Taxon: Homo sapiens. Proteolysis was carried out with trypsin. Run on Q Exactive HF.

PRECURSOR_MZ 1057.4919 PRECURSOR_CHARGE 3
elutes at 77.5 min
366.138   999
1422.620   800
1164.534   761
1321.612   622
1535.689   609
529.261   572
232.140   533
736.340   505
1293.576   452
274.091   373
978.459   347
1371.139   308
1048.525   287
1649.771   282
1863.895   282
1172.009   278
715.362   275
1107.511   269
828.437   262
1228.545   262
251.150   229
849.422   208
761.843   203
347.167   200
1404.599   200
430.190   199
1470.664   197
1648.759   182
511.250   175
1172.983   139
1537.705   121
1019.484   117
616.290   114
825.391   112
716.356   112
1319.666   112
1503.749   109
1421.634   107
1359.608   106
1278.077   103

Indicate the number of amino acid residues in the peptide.
A total of 27 residues.

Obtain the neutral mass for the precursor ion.
That works out to 3169.454 Da: (m/z − 1.00728) × 3.

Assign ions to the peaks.
- 232.14: y2
- 347.17: y3
- 736.34: y6
- 849.42: y7
- 978.46: y8
- 1107.51: y9
- 1164.53: y10
- 1293.58: y11
- 1422.62: y12
- 1535.69: y13
- 1648.76: y14
- 1172.01: y19(2+)
- 1228.55: y20(2+)
- 1278.08: y21(2+)
- 1321.61: y22(2+)
- 1371.14: y23(2+)
- 430.19: b4
- 529.26: b5
- 616.29: b6
- 715.36: b7
- 828.44: b8
- 1359.61: b12
- 761.84: b13(2+)
- 1404.60: y12-H2O
- 511.25: b5-H2O
- 1649.77: y14 13C

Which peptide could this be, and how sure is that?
{"DGEKVSVLC(+57.02)QENYLIQ(+0.98)EGEEITC(+57.02)KDGR": "98%"}

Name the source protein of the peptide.
Complement factor H (CFH, P08603), residues 831 to 857.

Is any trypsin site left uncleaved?
2 missed, following K4 and K24.

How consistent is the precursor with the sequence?
Theory gives m/z 1057.4921; the error is then -0.2 ppm.

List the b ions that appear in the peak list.
b4, b5, b6, b7, b8, b12 and b13.